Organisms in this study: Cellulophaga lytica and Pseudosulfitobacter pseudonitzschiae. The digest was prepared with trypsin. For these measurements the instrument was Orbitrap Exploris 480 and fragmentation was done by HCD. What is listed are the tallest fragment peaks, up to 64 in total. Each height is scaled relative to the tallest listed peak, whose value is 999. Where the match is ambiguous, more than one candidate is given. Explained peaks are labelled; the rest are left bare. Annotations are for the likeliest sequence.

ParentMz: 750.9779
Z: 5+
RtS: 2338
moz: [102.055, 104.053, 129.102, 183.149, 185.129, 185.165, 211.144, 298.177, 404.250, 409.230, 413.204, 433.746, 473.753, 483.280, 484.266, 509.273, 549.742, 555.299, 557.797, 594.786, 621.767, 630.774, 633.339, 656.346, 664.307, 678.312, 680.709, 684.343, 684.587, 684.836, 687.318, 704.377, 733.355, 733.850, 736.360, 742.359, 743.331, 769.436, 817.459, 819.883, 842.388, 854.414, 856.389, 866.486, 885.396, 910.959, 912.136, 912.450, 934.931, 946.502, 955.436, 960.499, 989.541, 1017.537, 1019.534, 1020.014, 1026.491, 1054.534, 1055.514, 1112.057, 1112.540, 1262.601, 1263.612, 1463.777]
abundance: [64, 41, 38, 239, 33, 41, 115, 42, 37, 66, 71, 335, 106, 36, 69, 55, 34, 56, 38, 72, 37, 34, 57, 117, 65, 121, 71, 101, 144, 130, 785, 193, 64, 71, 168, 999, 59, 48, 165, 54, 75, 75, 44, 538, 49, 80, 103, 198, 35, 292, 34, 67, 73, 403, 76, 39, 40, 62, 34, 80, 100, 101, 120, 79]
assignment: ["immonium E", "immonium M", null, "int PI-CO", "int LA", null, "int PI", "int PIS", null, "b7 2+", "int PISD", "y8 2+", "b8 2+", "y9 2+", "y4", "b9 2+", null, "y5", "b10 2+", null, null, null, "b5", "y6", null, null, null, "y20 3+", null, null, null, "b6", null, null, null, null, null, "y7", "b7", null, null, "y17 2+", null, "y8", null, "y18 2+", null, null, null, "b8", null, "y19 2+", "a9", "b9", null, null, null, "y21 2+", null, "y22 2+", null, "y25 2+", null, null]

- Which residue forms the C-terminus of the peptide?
  Arginine, R.

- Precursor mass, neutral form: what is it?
  The expression (m/z − 1.00728) × 5 evaluates to 3749.853 Da.

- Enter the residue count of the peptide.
  It contains 36 residues.

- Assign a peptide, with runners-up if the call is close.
  YRLAEALEAPISDVDGMVIGGHSDTGMVPLTAHATR
Certainty: very strong, 99%

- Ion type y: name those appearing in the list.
  y4, y5, y6, y7, y8, y9, y17, y18, y19, y20, y21, y22 and y25.